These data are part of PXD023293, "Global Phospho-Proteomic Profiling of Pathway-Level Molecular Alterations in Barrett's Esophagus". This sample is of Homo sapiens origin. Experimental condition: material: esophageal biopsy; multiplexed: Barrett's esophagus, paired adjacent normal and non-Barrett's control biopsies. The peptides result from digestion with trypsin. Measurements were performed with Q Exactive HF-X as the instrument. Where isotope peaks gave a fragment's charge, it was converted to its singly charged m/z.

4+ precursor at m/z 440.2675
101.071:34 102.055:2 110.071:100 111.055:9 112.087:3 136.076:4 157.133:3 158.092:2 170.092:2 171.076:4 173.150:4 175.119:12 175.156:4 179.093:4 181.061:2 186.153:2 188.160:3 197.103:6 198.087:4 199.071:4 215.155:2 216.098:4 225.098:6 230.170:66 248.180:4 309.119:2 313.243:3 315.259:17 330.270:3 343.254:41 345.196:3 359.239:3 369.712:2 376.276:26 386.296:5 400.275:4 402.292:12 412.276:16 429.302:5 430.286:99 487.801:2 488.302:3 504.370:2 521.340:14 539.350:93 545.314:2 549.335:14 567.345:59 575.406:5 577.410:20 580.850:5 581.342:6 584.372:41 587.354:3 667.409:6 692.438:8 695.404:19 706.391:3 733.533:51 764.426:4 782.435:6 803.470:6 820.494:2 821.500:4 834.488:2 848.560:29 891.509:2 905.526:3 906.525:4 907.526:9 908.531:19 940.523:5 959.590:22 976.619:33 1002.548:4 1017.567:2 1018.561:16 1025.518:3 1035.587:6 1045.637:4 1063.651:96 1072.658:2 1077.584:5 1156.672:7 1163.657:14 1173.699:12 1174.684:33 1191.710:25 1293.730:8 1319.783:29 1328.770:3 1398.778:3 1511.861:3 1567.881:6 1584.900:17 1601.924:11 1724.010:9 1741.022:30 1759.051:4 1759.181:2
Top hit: (+229.16)-ISHQSQDK(+229.16)K(+229.16) (confident)
Molecular formula: C68[13C]12H135N18[15N]3O22
Calculated monoisotopic mass: 1757.0404 Da
Backbone bonds with an ion: 8 of 8
Organism: Homo sapiens
Residues whose order the peaks leave open: none
Matched peaks: Imm-Q (101.07), Imm-H (110.07), int(SH-CO) (197.10), int(QS-H2O) (198.09), int(QS) (216.10), int(SH) (225.10), intact tag (230.17), a1 (315.26), b1 (343.25), y1 (376.28), a2 (402.29), b2-H2O (412.28), b2 (430.29), a3 (539.35), b3-H2O (549.34), b3 (567.35), y6-H2O 2+ (587.35), a4 (667.41), b4 (695.40), y2 (733.53), b5-H2O (764.43), b5 (782.44), y3 (848.56), y4-NH3 (959.59), y4 (976.62), b7 (1025.52), y5-H2O (1045.64), y5 (1063.65), y6-H2O (1173.70), y6-NH3 (1174.68), y6 (1191.71), y7 (1328.77), y8-NH3 (1398.78)